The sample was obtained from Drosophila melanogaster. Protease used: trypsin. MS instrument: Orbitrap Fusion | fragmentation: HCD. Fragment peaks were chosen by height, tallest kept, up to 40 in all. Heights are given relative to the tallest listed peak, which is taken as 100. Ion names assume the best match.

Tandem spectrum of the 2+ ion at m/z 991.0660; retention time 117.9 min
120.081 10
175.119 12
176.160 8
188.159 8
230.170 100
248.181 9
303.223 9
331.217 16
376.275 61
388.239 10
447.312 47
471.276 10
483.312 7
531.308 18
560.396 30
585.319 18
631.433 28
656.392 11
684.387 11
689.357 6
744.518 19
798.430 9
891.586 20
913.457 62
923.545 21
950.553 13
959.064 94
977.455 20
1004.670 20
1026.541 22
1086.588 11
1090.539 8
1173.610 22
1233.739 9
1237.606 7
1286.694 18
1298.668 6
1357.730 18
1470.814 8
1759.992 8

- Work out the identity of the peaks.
    230.170 intact tag
  959.064 precursor-CH4SO^2
  913.457 b7-CH4SO
  376.275 y1
  447.312 y2
  560.396 y3
  631.433 y4
  1173.610 b9-CH4SO
  1026.541 b8-CH4SO
  891.586 y6
  977.455 b7
  1004.670 y7
  744.518 y5
  585.319 b4-CH4SO
  1357.730 b11-CH4SO
  1286.694 b10-CH4SO
  331.217 b1
  684.387 b5-CH4SO
  471.276 b3-CH4SO
  388.239 b2
  120.081 F immonium
  1233.739 y9
  798.430 b6-CH4SO
  303.223 a1
  1090.539 b8
  1470.814 b12-CH4SO
  1237.606 b9

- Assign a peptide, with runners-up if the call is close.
  (+229.16)-TGM(+15.99)NVNDIFLAIAK(+229.16) (confidence 0.99)

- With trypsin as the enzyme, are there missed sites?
  None were missed.

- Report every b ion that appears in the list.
  b1, b2, b7, b8 and b9.